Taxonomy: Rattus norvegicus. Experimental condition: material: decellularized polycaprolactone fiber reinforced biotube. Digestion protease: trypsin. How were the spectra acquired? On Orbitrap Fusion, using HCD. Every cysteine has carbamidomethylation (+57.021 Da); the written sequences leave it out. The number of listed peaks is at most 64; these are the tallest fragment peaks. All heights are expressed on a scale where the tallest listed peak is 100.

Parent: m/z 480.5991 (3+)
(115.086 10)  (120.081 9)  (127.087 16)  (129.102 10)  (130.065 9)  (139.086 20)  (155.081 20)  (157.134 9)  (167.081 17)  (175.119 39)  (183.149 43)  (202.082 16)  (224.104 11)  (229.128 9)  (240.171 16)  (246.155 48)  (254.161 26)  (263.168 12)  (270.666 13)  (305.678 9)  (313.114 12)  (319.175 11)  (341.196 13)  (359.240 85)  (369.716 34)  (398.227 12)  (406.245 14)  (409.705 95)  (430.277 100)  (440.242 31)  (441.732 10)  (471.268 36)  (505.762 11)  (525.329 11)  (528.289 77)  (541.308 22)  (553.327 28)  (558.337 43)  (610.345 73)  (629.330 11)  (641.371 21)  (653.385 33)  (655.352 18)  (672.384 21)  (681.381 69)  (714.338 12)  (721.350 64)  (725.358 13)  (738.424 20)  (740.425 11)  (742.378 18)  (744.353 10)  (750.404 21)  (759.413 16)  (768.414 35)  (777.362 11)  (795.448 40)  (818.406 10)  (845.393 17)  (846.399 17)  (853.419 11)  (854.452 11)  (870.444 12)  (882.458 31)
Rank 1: RPWLGASNQALAR
Assignment confidence: 99%
PTMs: none
Formula: C63H102N22O17
Backbone bonds with an ion: 11 of 12
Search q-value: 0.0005
Assigned peaks:
(115.086 10)(?)  (120.081 9)(?)  (127.087 16)(?)  (129.102 10)(?)  (130.065 9)(?)  (139.086 20)(?)  (155.081 20)(?)  (157.134 9)(?)  (167.081 17)(?)  (175.119 39)(y1)  (183.149 43)(?)  (202.082 16)(int. SN)  (224.104 11)(?)  (229.128 9)(y2-NH3)  (240.171 16)(?)  (246.155 48)(y2)  (254.161 26)(b2)  (263.168 12)(?)  (270.666 13)(?)  (305.678 9)(b5++)  (313.114 12)(?)  (319.175 11)(?)  (341.196 13)(b6++)  (359.240 85)(y3)  (369.716 34)(?)  (398.227 12)(?)  (406.245 14)(?)  (409.705 95)(?)  (430.277 100)(y4)  (440.242 31)(b3)  (441.732 10)(b8++)  (471.268 36)(?)  (505.762 11)(b9++)  (525.329 11)(a4)  (528.289 77)(?)  (541.308 22)(y5-NH3)  (553.327 28)(b4)  (558.337 43)(y5)  (610.345 73)(b5)  (629.330 11)(?)  (641.371 21)(?)  (653.385 33)(a6)  (655.352 18)(y6-NH3)  (672.384 21)(y6)  (681.381 69)(b6)  (714.338 12)(?)  (721.350 64)(?)  (725.358 13)(?)  (738.424 20)(?)  (740.425 11)(a7)  (742.378 18)(y7-NH3)  (744.353 10)(?)  (750.404 21)(b7-H2O)  (759.413 16)(y7)  (768.414 35)(b7)  (777.362 11)(?)  (795.448 40)(?)  (818.406 10)(?)  (845.393 17)(?)  (846.399 17)(?)  (853.419 11)(?)  (854.452 11)(?)  (870.444 12)(y9-NH3)  (882.458 31)(b8)